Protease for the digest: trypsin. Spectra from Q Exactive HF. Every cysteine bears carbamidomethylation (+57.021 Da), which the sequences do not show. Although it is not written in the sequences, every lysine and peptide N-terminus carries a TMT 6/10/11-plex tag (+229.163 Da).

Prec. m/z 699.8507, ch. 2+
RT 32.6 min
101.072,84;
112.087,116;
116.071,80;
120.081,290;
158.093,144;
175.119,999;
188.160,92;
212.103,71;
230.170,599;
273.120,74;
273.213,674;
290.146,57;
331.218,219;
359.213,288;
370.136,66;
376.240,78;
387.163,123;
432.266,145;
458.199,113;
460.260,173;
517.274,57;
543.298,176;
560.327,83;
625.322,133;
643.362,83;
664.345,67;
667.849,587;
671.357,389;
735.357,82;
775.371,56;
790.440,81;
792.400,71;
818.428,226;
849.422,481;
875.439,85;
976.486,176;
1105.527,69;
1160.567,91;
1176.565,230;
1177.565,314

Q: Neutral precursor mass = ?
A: Neutral mass: 1397.687 Da; formula: (m/z − 1.00728) × 2.

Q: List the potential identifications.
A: ETM(+15.99)QFLNDR
P(correct): 99%
Close rivals: none close

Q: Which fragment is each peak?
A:
mz,ion
175.12,y1
290.15,y2
517.27,y4
664.35,y5
792.40,y6
359.21,b1
460.26,b2
735.36,b4
158.09,y1-NH3
273.12,y2-NH3
387.16,y3-NH3
775.37,y6-NH3
875.44,y7-CH4SO
976.49,y8-CH4SO
543.30,b3-CH4SO
671.36,b4-CH4SO
818.43,b5-CH4SO
331.22,a1
432.27,a2
667.85,p-CH4SO^2
101.07,immonium Q
112.09,immonium R-NH3
120.08,immonium F
230.17,tag ion